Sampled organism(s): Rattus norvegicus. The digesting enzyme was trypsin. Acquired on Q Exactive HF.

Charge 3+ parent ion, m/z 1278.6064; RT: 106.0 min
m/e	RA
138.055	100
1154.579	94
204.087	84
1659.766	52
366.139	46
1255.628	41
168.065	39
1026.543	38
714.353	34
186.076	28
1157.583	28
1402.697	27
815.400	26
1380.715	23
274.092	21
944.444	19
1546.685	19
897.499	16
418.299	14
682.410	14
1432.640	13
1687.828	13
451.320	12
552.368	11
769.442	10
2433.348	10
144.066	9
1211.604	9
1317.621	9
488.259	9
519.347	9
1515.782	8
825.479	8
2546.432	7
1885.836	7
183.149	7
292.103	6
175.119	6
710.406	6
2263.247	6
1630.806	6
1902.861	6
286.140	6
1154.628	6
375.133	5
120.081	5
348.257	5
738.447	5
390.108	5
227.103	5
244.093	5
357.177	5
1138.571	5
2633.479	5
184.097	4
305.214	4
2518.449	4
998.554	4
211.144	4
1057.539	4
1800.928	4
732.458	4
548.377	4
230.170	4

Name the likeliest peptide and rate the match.
1) [+304.2071]-LTYSQEMC[+57.0215]DNIQDMLGDLFTPIETPEAQNR [0.99]

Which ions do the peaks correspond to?
175.119 → y1
488.259 → y4
714.353 → y6
815.400 → y7
944.444 → y8
1154.579 → y10
1255.628 → y11
1402.697 → y12
1515.782 → y13
1630.806 → y14
1687.828 → y15
1800.928 → y16
418.299 → b1
519.347 → b2
682.410 → b3
769.442 → b4
897.499 → b5
1026.543 → b6
1157.583 → b7
1317.621 → b8
1432.640 → b9
1546.685 → b10
1659.766 → b11
1902.861 → b13
1885.836 → b13-NH3
998.554 → a6
183.149 → int. PI-CO
211.144 → int. PI
227.103 → int. PE
244.093 → int. QD
286.140 → int. LGD
357.177 → int. IQD
375.133 → int. QDM
390.108 → int. C[+57.0215]DN
120.081 → F immonium
305.214 → tag ion

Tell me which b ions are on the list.
b1, b2, b3, b4, b5, b6, b7, b8, b9, b10, b11 and b13.